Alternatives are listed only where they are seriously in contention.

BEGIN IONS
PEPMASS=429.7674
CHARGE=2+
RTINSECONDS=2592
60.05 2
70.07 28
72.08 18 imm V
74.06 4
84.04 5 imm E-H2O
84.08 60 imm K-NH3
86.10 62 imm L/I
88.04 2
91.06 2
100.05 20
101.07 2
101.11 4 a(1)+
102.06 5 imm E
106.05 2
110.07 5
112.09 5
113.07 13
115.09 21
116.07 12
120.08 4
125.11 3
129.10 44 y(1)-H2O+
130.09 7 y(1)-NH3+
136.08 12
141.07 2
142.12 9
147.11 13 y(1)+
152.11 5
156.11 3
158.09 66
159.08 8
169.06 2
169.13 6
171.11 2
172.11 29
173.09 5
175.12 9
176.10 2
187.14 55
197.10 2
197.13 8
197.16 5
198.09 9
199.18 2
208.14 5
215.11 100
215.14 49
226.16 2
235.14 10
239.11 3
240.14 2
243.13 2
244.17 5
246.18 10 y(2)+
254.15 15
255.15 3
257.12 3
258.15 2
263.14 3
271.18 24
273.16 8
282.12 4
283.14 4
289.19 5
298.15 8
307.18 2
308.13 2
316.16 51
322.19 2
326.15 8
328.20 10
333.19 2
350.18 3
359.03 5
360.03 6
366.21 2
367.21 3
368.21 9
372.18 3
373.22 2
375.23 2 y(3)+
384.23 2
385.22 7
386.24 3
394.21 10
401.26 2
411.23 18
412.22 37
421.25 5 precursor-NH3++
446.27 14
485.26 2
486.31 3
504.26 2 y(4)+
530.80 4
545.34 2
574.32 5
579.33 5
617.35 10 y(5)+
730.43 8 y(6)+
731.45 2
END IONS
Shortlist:
1) KLLEEVK, highly likely
Modified residues: none
Elemental formula: C39H71N9O12
Monoisotopic mass: 857.5222 Da
Cleavages seen: 6 of 6
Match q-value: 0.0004
Measured neutral mass: 857.520 Da

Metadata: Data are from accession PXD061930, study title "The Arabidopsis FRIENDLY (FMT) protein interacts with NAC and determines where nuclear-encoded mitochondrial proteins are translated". Organism(s): Arabidopsis thaliana. Recorded for this sample: material: seedlings; time: 8 days growth, 6 h biotin labelling; medium: liquid medium; extract: streptavidin-purified biotinylated proteins, on-bead trypsin digest. Protein cleavage by trypsin. The experiment used Q Exactive Plus as its mass spectrometer.